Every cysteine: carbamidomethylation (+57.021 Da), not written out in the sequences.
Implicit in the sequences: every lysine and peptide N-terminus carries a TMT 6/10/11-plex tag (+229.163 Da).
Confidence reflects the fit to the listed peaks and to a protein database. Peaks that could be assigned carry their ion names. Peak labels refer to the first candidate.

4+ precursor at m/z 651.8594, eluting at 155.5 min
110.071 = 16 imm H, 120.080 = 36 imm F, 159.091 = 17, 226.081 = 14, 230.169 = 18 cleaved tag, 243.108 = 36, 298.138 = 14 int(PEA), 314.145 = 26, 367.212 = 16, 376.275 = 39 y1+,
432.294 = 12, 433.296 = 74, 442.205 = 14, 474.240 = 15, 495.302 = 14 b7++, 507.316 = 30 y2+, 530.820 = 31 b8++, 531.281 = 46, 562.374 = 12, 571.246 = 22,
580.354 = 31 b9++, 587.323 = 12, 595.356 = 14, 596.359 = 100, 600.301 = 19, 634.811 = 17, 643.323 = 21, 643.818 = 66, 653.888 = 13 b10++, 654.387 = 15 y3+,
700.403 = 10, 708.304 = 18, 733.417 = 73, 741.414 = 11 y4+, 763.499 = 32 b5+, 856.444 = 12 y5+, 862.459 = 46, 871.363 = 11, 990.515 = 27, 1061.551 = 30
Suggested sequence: LHLGIPEAVFVEDVDSFMK
Chance of being right: 0.99
Mods: only the fixed ones
Precursor mass error: +0.4 ppm
Intensity explained: 29%
Bond coverage: 10 of 18
Precursor neutral mass: 2603.408 Da
Order taken from the database: L1-I5, P6-E7, V11-V14

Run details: Taxonomy: Felis catus. Recorded for this sample: material: kidney medulla. Digestion protease: trypsin. The mass spectrometer was Orbitrap Fusion Lumos.